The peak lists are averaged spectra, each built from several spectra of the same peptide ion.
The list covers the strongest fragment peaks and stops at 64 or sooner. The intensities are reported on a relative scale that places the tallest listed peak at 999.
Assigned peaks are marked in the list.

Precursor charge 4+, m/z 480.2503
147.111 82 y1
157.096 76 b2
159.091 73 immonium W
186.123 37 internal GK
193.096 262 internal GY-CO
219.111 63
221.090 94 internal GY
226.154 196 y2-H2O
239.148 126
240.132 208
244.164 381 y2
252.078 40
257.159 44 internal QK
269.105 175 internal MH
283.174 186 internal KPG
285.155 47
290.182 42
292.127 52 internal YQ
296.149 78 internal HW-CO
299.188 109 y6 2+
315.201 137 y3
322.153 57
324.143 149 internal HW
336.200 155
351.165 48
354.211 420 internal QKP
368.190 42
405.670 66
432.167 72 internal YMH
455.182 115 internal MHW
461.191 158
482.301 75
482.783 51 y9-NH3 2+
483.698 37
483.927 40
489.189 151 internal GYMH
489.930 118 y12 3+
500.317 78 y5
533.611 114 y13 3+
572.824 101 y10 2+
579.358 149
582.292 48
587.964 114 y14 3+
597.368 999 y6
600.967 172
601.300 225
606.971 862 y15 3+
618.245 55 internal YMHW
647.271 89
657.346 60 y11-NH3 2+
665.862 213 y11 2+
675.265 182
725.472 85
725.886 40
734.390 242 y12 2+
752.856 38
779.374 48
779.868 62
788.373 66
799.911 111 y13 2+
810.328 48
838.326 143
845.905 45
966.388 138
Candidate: VGYMHWYQQKPGKAPK
Certainty: almost certain, 99%
Other candidates: none close
Modified residues: none
Molecular formula: C90H132N24O21S
Intensity explained: 68%
Bonds covered: 11 of 15

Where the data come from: Precursors were fragmented using HCD.